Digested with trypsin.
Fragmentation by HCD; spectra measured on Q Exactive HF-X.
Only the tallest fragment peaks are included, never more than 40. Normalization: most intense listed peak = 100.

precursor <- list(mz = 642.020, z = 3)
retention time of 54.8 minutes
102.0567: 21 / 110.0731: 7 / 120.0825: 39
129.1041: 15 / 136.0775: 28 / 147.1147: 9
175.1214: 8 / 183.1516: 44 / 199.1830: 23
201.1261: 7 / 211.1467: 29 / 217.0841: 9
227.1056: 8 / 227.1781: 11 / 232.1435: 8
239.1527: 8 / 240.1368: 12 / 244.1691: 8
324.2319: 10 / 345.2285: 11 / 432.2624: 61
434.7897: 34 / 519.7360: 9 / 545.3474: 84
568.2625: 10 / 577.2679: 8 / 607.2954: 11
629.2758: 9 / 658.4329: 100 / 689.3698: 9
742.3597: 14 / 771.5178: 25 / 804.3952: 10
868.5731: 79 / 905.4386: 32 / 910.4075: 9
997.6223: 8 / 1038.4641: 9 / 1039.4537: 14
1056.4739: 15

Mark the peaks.
y1 at 175.12, y2 at 232.14, y3 at 345.23, y4 at 432.26, y5 at 545.35, y6 at 658.43, y7 at 771.52, y8 at 868.57, y8²⁺ at 434.79, y9 at 997.62, b9 at 1056.47, b10²⁺ at 577.27, b2-H2O at 239.15, b2-NH3 at 240.14, b5-NH3 at 607.30, b8-NH3 at 910.41, b9-H2O at 1038.46, b9-NH3 at 1039.45, b9-H2O²⁺ at 519.74, b10-H2O²⁺ at 568.26, int. PI-CO at 183.15, int. II-CO at 199.18, int. LS at 201.13, int. PI at 211.15, int. SE at 217.08, int. EP at 227.11, int. II at 227.18, int. PII at 324.23, E immonium at 102.06, F immonium at 120.08, Y immonium at 136.08

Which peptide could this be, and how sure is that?
QKYGFSSEEPIILSLGR
Estimated confidence: confident, 99%

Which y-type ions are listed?
y1, y2, y3, y4, y5, y6, y7, y8 and y9.

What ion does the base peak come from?
You are looking at y6 at m/z 658.4329, which corresponds to the last 6 residues (ILSLGR), charge 1+.

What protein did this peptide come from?
Glycosyltransferase family 4 protein (KII88_01755, A0AB35FXD4, Leuconostoc gelidum), residues 194 to 210; the same sequence is also encoded elsewhere (other genes: 1).

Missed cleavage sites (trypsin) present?
Total missed: 1 (after K2).